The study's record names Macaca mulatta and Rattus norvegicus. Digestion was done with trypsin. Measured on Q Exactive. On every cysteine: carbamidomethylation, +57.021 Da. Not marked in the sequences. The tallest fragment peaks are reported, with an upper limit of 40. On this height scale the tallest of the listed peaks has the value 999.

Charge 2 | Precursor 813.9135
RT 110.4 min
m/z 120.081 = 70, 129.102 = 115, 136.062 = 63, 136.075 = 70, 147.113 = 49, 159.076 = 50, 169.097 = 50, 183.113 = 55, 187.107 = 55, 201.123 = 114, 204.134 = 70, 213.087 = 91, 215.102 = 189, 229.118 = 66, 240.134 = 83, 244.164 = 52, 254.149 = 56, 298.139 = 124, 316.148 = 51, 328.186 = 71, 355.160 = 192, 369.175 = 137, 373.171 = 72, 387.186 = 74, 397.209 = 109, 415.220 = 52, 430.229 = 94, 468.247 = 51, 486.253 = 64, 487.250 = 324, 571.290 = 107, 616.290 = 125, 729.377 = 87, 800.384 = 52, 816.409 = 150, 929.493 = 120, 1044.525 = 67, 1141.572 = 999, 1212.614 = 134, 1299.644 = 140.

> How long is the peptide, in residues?
Peptide length = 16 residues.

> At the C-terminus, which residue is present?
K (lysine).

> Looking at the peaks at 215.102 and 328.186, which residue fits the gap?
The interval measures 113.084 and matches leucine or isoleucine (L/I), residue mass 113.084.

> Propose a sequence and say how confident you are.
#1 VDLSAPDLSLEGPEGK | firm, 99%

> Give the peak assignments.
y1: 147.113
y2: 204.134
y4: 430.229
y5: 487.250
y6: 616.290
y7: 729.377
y8: 816.409
y9: 929.493
y10: 1044.525
y11: 1141.572
y11^2: 571.290
y12: 1212.614
y13: 1299.644
b2: 215.102
b3: 328.186
b4: 415.220
b5: 486.253
y1-18: 129.102
y3-17: 316.148
b4-18: 397.209
b5-18: 468.247
a2: 187.107
int. SA: 159.076
int. AP: 169.097
int. LS-18: 183.113
int. LS: 201.123
int. PD: 213.087
int. DL: 229.118
int. DLSA: 387.186

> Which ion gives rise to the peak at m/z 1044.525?
m/z 1044.525: y10, the last 10 residues (DLSLEGPEGK), charge 1+.

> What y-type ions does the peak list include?
y1, y2, y4, y5, y6, y7, y8, y9, y10, y11, y12 and y13.